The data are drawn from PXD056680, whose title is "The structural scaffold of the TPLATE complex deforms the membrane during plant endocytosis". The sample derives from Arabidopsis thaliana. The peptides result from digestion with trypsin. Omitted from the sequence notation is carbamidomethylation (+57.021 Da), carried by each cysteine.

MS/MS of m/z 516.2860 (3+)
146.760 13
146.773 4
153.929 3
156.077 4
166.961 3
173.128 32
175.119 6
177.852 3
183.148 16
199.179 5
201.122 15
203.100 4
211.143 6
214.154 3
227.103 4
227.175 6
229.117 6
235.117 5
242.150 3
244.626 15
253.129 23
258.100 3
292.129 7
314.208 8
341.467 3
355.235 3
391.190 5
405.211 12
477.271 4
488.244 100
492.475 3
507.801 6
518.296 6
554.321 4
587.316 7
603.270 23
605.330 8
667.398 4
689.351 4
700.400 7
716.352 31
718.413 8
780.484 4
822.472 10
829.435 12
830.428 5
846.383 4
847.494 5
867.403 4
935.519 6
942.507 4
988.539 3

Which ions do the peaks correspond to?
y1 +R at 175.119; y3 +SE at 391.190; y4 +P at 488.244; y4²⁺ at 244.626; y5 +D at 603.270; y6 +L at 716.352; y7 +L at 829.435; y8 +L at 942.507; b2 +SI at 201.122; b3 +L at 314.208; b4 +Y at 477.271; b5 +Q at 605.330; b6 +L at 718.413; b5-H2O at 587.316; b6-H2O at 700.400; a2 at 173.128; internal IL-CO at 199.179; internal QL-CO at 214.154; internal IL at 227.175; internal LD at 229.117; internal QL at 242.150; internal YQ at 292.129; internal QLL at 355.235; internal LYQ at 405.211; internal ILYQ at 518.296

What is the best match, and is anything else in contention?
SILYQLLLDPSER
Estimated probability: 99%

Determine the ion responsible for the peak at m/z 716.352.
The m/z 716.352 peak is y6, meaning the last 6 residues (LDPSER), charge 1+.

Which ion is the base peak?
It is y4 at m/z 488.244: the last 4 residues (PSER), charge 1+.